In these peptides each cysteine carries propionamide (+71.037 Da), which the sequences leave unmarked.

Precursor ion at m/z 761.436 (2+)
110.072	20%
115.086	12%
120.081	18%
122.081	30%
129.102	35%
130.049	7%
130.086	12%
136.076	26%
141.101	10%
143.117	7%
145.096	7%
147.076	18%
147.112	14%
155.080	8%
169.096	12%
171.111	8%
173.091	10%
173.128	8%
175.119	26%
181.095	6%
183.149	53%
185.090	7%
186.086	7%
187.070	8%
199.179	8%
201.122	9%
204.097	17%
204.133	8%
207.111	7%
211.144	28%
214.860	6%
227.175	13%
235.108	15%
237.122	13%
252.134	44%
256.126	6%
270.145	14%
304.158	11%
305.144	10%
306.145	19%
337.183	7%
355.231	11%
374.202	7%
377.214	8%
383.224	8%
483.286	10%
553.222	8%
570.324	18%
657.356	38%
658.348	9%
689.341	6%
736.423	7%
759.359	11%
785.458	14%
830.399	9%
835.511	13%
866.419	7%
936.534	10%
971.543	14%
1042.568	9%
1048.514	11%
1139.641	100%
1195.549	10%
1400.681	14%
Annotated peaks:
ion	m/z
y1	147.076
y2	204.097
y3	305.144
y7	657.356
y8	785.458
y10	971.543
y12	1139.641
y12^2+	570.324
b2	173.091
b3	270.145
b4	383.224
y1-NH3	130.049
y2-H2O	186.086
y2-NH3	187.070
b2-H2O	155.080
b3-H2O	252.134
a2	145.096
Best candidate: ATPLPASVKPGVVTGQ
Certainty: 99%
Also possible: none in contention
Molecular formula: C68H116N18O21 | Calculated mass: 1520.8562 Da | Bond coverage: 9 of 15 | Neutral mass: 1520.857 Da | Stretches of unproven order: A1-T2, P5-A6, S7-V8, P10-V13

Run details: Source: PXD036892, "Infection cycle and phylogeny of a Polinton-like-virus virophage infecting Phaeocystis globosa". The study isolates and characterises a virophage (PgVV-14T) that co-infects the alga Phaeocystis globosa together with the giant virus PgV-14T. Proteomics was done on purified viral particles, a virophage-only lysate, and infected versus control cells at early, middle and late infection (4, 6 and 8 h). The sample: method: Q Exactive HF. enzyme=trypsin. Fragmentation was done with HCD.